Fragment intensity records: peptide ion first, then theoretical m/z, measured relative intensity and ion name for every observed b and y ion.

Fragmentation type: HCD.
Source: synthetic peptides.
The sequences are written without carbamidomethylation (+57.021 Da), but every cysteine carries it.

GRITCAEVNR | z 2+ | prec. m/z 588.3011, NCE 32
[175.119 2] y(1)
[388.230 2] y(3)
[588.292 100] b(5)
[748.341 2] y(6)
[788.372 3] b(7)
[849.388 3] y(7)
[887.440 1] b(8)
[962.472 2] y(8)
[1001.483 2] b(9)

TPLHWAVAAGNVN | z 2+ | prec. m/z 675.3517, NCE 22
[133.061 12] y(1)
[232.129 17] y(2)
[312.192 1] b(3)
[346.172 3] y(3)
[403.194 11] y(4)
[438.740 2] b(8) 2+
[449.251 3] b(4)
[474.231 10] y(5)
[502.769 6] b(10) 2+
[545.268 15] y(6)
[559.791 86] b(11) 2+
[609.325 100] b(12) 2+
[635.330 4] b(5)
[644.336 4] y(7)
[706.367 7] b(6)
[805.436 22] b(7)
[876.473 17] b(8)
[947.510 19] b(9)
[1004.531 8] b(10)
[1118.574 25] b(11)
[1217.643 6] b(12)

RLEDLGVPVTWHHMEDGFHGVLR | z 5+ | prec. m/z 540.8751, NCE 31
[175.119 5] y(1)
[288.203 2] y(2)
[291.180 13] y(5) 2+
[342.687 1] b(6) 2+
[364.714 1] y(6) 2+
[387.271 1] y(3)
[393.224 11] y(7) 2+
[399.235 1] b(3)
[433.208 5] y(11) 3+
[444.293 17] y(4)
[450.738 3] y(8) 2+
[478.895 9] y(12) 3+
[514.262 23] b(4)
[515.259 9] y(9) 2+
[540.921 3] y(13) 3+
[574.604 23] y(14) 3+
[580.779 7] y(10) 2+
[607.627 11] y(15) 3+
[627.346 4] b(5)
[639.977 47] y(16) 3+
[649.309 18] y(11) 2+
[684.367 100] b(6)
[717.838 15] y(12) 2+
[783.436 24] b(7)
[785.442 7] y(7)
[810.878 4] y(13) 2+
[861.402 16] y(14) 2+
[900.469 5] y(8)
[910.936 4] y(15) 2+
[1029.511 5] y(9)
[1160.552 5] y(10)
[1297.611 3] y(11)

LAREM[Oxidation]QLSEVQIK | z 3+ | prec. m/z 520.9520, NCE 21
[147.113 4] y(1)
[185.128 2] b(2)
[260.197 2] y(2)
[309.157 4] b(5) 2+
[352.203 7] y(6) 2+
[373.187 39] b(6) 2+
[388.255 4] y(3)
[408.745 4] y(7) 2+
[429.729 41] b(7) 2+
[473.245 11] b(8) 2+
[487.324 11] y(4)
[537.766 4] b(9) 2+
[616.366 19] y(5)
[617.308 4] b(5)
[651.330 4] b(11) 2+
[688.864 11] y(11) 2+
[703.398 100] y(6)
[724.382 13] y(12) 2+
[745.366 24] b(6)
[816.483 13] y(7)
[858.450 6] b(7)

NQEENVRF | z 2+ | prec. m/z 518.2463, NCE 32
[166.086 17] y(1)
[243.109 20] b(2)
[322.187 24] y(2)
[372.151 6] b(3)
[421.256 12] y(3)
[535.299 28] y(4)
[664.341 63] y(5)
[793.384 100] y(6)
[921.442 4] y(7)

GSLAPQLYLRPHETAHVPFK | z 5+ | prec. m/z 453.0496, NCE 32
[145.061 16] b(2)
[147.113 29] y(1)
[196.121 3] y(3) 2+
[258.145 9] b(3)
[294.181 26] y(2)
[314.184 8] y(5) 2+
[329.182 9] b(4)
[349.703 1] y(6) 2+
[391.234 100] y(3)
[400.227 5] y(7) 2+
[426.235 1] b(5)
[440.239 3] y(11) 3+
[464.748 3] y(8) 2+
[477.933 4] y(12) 3+
[490.302 13] y(4)
[532.288 17] y(13) 3+
[533.277 1] y(9) 2+
[554.293 3] b(6)
[569.982 12] y(14) 3+
[581.804 3] y(10) 2+
[627.361 6] y(5)
[645.020 6] y(16) 3+
[659.854 10] y(11) 2+
[667.377 4] b(7)
[698.398 4] y(6)
[716.396 11] y(12) 2+
[797.928 14] y(13) 2+
[799.446 6] y(7)
[854.470 9] y(14) 2+
[918.499 4] y(15) 2+
[928.489 3] y(8)
[1318.702 2] y(11)